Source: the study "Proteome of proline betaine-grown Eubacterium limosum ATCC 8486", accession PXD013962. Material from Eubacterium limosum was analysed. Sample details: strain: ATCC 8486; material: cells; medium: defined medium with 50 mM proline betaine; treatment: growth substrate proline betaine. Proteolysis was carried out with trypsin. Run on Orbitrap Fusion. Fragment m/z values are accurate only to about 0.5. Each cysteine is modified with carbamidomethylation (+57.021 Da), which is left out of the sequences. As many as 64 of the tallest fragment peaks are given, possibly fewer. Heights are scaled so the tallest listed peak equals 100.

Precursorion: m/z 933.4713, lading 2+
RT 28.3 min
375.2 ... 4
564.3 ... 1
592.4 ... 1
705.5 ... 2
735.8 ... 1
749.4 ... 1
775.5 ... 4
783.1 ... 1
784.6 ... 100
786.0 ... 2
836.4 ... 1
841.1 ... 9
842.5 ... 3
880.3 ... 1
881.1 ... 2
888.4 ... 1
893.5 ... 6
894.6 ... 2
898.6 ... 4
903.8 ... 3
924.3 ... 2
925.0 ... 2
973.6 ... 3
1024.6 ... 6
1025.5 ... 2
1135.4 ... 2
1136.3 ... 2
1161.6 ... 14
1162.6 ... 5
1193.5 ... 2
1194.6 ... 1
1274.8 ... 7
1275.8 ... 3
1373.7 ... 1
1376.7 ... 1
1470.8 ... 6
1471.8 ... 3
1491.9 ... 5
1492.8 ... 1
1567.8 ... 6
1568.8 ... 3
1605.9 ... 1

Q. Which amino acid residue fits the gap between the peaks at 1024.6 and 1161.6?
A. The distance between the peaks is 137.0, which fits the residue mass of histidine (H), 137.1.

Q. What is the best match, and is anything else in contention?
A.
1. ANIPPVLHMGSCVDISR, almost certain

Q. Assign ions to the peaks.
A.
375.2 → y3 +ISR
893.5 → y8
1024.6 → y9 +M
1161.6 → y10 +H
1274.8 → y11 +L
1470.8 → y13 +PV
1567.8 → y14 +P
784.6 → y14++
841.1 → y15++ +I
592.4 → b6
705.5 → b7 +L
842.5 → b8 +H
973.6 → b9 +M
1376.7 → b13
1491.9 → b14 +D
775.5 → y14-H2O++
894.6 → y8 isotope
1025.5 → y9 isotope
1162.6 → y10 isotope
1275.8 → y11 isotope
1471.8 → y13 isotope
1492.8 → b14 isotope
1568.8 → y14 isotope

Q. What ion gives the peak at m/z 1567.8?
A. The m/z 1567.8 peak is y14, meaning the last 14 residues (PPVLHMGSCVDISR), charge 1+.

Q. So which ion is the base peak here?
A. m/z 784.6 is identified as y14++, representing the last 14 residues (PPVLHMGSCVDISR), charge 2+.